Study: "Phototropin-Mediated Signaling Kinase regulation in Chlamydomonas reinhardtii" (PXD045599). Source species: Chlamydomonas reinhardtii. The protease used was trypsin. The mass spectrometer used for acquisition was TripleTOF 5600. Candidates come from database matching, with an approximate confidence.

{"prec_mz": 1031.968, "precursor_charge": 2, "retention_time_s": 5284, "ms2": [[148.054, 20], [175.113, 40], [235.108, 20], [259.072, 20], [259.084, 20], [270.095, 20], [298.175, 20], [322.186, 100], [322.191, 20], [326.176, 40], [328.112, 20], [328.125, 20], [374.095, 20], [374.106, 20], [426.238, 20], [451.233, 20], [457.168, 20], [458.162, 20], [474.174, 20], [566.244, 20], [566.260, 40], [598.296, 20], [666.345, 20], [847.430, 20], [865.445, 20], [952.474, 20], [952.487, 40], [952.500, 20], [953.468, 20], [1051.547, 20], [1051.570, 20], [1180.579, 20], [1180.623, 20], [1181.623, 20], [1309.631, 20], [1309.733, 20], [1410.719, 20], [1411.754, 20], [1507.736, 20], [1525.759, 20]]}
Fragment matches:
- 322.186: y_2 +FR
- 451.233: y_3 +E
- 566.260: y_4 +D
- 865.445: y_7 +SIV
- 952.474: y_8 +S
- 1051.547: y_9 +V
- 1180.579: y_10 +E
- 1309.631: y_11 +E
- 847.430: y_7-H2O
- 259.072: b_2-H2O
- 374.106: b_3-H2O
Match: EM[Oxidation]DFNTEEVSSIVDEFR, secure, 99%
Molecular formula: C87H131N21O35S
Calculated monoisotopic mass: 2061.8837 Da
Bond coverage: 8 of 16
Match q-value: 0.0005
Protein match: RCK N-terminal domain-containing protein (CHLRE_04g220200v5, A0A2K3DU70)
Organism: Chlamydomonas reinhardtii
Measured neutral mass: 2061.921 Da
Residues whose order the peaks leave open: E1-T6, S11-V13, F16-R17